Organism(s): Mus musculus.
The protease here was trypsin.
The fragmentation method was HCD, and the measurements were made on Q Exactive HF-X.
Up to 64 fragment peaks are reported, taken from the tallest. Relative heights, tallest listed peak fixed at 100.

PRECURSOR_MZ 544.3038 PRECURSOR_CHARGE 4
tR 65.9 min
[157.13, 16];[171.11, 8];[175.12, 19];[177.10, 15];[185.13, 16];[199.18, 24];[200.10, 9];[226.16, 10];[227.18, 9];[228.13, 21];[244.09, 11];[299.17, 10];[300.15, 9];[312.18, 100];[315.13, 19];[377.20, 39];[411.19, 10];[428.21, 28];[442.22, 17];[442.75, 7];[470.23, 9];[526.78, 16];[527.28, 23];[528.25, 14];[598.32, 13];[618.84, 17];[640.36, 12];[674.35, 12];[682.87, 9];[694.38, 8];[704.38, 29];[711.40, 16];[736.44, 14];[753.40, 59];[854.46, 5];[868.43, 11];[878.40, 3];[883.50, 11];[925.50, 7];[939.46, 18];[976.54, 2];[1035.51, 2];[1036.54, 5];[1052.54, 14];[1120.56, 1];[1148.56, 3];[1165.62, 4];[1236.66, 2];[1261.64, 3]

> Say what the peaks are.
mz,ion
175.12,y1 +R
312.18,y2 +H
528.25,y4 +TD
753.40,y6 +PK
377.20,y6(2+)
868.43,y7 +D
939.46,y8 +A
470.23,y8(2+)
1052.54,y9 +I
526.78,y9(2+)
1165.62,y10 +I
1236.66,y11 +A
618.84,y11(2+)
682.87,y12(2+) +Q
228.13,b2 +IN
428.21,b4 +EA
640.36,b6 +IV
711.40,b7 +A
1035.51,y9-NH3
674.35,y12-NH3(2+)
411.19,b4-NH3
694.38,b7-NH3
157.13,internal-AI-CO
171.11,internal-VA
185.13,internal-AI
199.18,internal-II-CO
200.10,internal-QA
226.16,internal-PK
227.18,internal-II
244.09,internal-NE
299.17,internal-AVQ
300.15,internal-IAD
315.13,internal-NEA

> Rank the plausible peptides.
#1 INEAIVAVQAIIADPKTDHR	98%

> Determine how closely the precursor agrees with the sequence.
Theoretical m/z 544.3037; mass error +0.3 ppm.

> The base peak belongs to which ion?
m/z 312.18 is labelled y2, which refers to the last 2 residues (HR), charge 1+.

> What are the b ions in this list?
b2, b4, b6 and b7.